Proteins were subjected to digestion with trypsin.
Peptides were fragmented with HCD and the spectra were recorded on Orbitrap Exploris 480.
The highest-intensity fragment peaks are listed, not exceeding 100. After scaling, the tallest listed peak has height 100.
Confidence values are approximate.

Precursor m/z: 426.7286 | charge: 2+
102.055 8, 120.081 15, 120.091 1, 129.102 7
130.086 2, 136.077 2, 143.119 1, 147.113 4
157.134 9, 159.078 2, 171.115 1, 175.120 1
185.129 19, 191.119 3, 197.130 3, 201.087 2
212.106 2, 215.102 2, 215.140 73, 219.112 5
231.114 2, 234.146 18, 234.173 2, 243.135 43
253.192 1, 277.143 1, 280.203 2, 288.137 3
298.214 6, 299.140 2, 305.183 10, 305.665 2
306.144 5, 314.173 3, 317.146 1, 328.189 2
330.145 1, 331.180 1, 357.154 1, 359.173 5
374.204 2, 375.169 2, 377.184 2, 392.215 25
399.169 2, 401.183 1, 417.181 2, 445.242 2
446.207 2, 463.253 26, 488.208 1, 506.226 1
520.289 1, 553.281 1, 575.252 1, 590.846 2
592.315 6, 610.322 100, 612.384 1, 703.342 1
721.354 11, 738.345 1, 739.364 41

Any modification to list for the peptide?
Negative.

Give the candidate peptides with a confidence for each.
LEFASASK (0.99)

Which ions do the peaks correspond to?
102.055 = imm E | 120.081 = imm F | 129.102 = y1-H2O | 130.086 = y1-NH3 | 147.113 = y1 | 159.078 = internal AS | 191.119 = internal FA-CO | 215.140 = a2 | 219.112 = internal FA | 234.146 = y2 | 243.135 = b2 | 288.137 = internal FAS-H2O | 305.183 = y3 | 305.665 = y6²⁺ | 306.144 = internal FAS | 317.146 = internal ASAS | 374.204 = y4-H2O | 377.184 = internal FASA | 392.215 = y4 | 445.242 = y5-H2O | 463.253 = y5 | 592.315 = y6-H2O | 610.322 = y6 | 721.354 = y7-H2O | 739.364 = y7